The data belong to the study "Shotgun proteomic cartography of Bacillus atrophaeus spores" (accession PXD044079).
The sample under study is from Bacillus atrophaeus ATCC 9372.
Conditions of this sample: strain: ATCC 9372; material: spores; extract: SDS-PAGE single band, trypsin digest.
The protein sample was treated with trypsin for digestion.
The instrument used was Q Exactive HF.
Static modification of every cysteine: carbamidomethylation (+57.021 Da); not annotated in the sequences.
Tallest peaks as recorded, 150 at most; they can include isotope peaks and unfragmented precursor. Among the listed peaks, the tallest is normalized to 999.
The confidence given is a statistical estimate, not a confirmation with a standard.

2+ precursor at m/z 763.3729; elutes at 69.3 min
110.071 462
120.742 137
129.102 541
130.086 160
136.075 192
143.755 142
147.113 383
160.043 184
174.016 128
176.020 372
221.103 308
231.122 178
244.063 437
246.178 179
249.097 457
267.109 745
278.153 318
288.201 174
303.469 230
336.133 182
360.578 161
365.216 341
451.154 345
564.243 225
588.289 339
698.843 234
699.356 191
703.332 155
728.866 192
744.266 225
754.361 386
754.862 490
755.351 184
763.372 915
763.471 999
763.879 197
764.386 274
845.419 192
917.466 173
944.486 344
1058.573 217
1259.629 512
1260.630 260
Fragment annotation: 147.11 [y1], 278.15 [y2], 588.29 [y4], 845.42 [y6], 944.49 [y7], 1259.63 [y10], 698.84 [y11²⁺], 267.11 [b2], 129.10 [y1-H2O], 130.09 [y1-NH3], 699.36 [y5-NH3], 249.10 [b2-H2O], 336.13 [b3-H2O], 451.15 [b4-H2O], 564.24 [b5-H2O], 754.36 [prec-H2O²⁺], 754.86 [prec-NH3²⁺], 763.37 [prec²⁺], 110.07 [imm(H)], 136.08 [imm(Y)], 763.88 [prec²⁺ 13C], 764.39 [prec²⁺ 13C2], 1260.63 [y10 13C]
Plausible peptides:
1. EHSDLVEKYFMK (prob. 0.99)
Molecular formula: C69H104N16O21S | Error: +2.0 ppm | Bonds covered: 7 of 11 | Order not fixed by the main ion series: S3-L5, E7-K8, Y9-F10